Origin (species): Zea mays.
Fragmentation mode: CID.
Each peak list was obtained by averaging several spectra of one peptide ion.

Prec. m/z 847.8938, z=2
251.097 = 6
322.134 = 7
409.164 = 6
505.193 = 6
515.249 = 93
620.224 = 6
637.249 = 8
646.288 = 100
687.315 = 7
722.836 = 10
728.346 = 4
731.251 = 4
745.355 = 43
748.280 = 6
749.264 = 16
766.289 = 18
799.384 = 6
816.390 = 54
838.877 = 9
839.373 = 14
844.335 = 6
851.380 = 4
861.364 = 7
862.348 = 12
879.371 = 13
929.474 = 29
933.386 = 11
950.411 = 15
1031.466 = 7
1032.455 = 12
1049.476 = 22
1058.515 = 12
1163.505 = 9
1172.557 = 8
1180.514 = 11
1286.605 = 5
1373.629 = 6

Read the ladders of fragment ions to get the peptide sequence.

Precursor m/z = 847.8938, charge = 2+, neutral mass = 1693.773 Da.

y series, read from the C-terminus, starting from water plus a proton (19.018):
y 515.249: +496.231 = an open gap
y 646.288: +131.039 = M
y 745.355: +99.067 = V
y 816.390: +71.035 = A
y 929.474: +113.084 = L/I
y 1058.515: +129.041 = E
y 1172.557: +114.042 = N
y 1286.605: +114.048 = N
y 1373.629: +87.024 = S
MH+ - last y ion: 321.15 = an open gap

b fragments, read from the N-terminus, starting with one proton (1.007):
b2 251.097: +250.090 = a gap consistent with C + F, or S + Y
b3 322.134: +71.037 = A
b4 409.164: +87.030 = S
b6 637.249: +228.085 = a gap consistent with M + P, or N + N
b7 766.289: +129.040 = E
b8 879.371: +113.082 = L/I
b9 950.411: +71.040 = A
b10 1049.476: +99.065 = V
b11 1180.514: +131.038 = M
Between the last b ion and the whole peptide (MH+ - H2O): 496.26 = an open gap

Together the steps give <gap 250.090>ASNNELAVM<gap 496.231>, with each open stretch written as its mass. L = Leu or Ile.

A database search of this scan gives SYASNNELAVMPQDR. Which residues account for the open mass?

The gap of 250.090 is SY, calculated 250.095.
The gap of 496.231 is PQDR, calculated 496.239.
Peptide mass: 1693.773 Da (calculated).

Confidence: 99%
Fragment matches: 646.288 (y5), 515.249 (y4), 816.390 (y7), 745.355 (y6), 929.474 (y8), 1049.476 (b10), 766.289 (b7), 749.264 (b7-NH3), 950.411 (b9), 839.373 (parent-NH3(2+)), 879.371 (b8), 1058.515 (y9), 862.348 (b8-NH3), 1032.455 (b10-NH3), 933.386 (b9-NH3), 1180.514 (b11), 722.836 (y13(2+)), 838.877 (parent-H2O(2+)), 637.249 (b6), 1172.557 (y10), 1031.466 (b10-H2O), 861.364 (b8-H2O), 322.134 (b3), 687.315 (y12(2+)), 620.224 (b6-NH3), 409.164 (b4), 251.097 (b2), 748.280 (b7-H2O), 505.193 (b5-H2O), 1373.629 (y12), 1286.605 (y11), 851.380 (a8)